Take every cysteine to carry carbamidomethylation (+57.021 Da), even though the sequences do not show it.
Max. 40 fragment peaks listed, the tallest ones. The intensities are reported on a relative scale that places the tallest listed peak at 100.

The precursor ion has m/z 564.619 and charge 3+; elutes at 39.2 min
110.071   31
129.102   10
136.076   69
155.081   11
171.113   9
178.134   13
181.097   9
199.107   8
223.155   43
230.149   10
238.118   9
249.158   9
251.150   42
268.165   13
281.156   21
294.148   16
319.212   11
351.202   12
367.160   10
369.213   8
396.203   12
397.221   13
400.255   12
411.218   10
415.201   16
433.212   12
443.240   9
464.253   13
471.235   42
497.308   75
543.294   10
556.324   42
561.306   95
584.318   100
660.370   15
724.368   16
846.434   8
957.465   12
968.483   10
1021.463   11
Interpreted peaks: 294.148: y2, 464.253: y4, 561.306: y5, 281.156: y5^2+, 724.368: y6, 251.150: b2, 471.235: b4, 584.318: b5, 968.483: b9, 129.102: y1-18, 230.149: y2-64, 400.255: y4-64, 497.308: y5-64, 249.158: y5-64^2+, 660.370: y6-64, 846.434: y8-64, 396.203: b3-18, 411.218: b8-18^2+, 223.155: a2, 443.240: a4, 556.324: a5, 155.081: internal PG, 171.113: internal GL, 181.097: internal PT-18, 199.107: internal PT, 268.165: internal GLP, 369.213: internal GLPT, 415.201: internal PGLM(+15.99), 110.071: imm. H, 136.076: imm. Y
ID: HIYGLPTGEYPGLM(+15.99)K
ID confidence: very strong, 99%
PTMs: oxidation on M14; Explained intensity: 87%; Source protein: Peroxisomal sarcosine oxidase (PIPOX, Q9P0Z9); Protein's organism: Homo sapiens; Order not shown by the fragments: H1-I2, Y3-G4, P6-E9, G12-L13, M14-K15

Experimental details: The sample was sourced from Homo sapiens. Tandem mass spectra were obtained by HCD.